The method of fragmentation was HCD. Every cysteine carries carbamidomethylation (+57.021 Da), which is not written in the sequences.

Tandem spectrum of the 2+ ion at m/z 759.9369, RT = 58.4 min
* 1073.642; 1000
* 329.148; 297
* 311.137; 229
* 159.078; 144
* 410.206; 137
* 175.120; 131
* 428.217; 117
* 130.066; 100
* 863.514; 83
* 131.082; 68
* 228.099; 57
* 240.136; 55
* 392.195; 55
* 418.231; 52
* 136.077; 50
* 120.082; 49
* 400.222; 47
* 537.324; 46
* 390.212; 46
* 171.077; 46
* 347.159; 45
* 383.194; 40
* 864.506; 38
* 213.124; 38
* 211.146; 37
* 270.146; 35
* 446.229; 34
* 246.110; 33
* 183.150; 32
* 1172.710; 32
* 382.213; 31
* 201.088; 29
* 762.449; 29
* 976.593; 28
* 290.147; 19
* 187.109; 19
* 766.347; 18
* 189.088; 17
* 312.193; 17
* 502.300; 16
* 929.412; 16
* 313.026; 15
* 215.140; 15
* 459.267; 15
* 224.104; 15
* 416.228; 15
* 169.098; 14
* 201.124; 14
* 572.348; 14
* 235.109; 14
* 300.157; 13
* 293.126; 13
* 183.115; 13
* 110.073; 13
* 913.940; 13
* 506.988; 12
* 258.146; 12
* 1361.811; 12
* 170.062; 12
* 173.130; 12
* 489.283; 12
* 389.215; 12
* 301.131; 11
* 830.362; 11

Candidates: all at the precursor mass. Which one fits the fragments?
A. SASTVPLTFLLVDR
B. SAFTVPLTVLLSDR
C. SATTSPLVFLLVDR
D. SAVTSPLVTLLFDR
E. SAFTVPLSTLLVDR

Answer: A
The matched b and y ions number 14 for A, 3 for B, 6 for C, 9 for D and 5 for E.

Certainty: 0.99
Explained peaks:
175.120,y1
290.147,y2
389.215,y3
502.300,y4
762.449,y6
863.514,y7
976.593,y8
1073.642,y9
537.324,y9++
1172.710,y10
159.078,b2
246.110,b3
347.159,b4
446.229,b5
228.099,b3-H2O
329.148,b4-H2O
428.217,b5-H2O
131.082,a2
418.231,a5
171.077,internal-ST-H2O
173.130,internal-TV-CO
183.115,internal-TV-H2O
183.150,internal-PL-CO
189.088,internal-ST
201.124,internal-TV
211.146,internal-PL
215.140,internal-LT
312.193,internal-PLT
572.348,internal-PLTFL
120.082,immonium F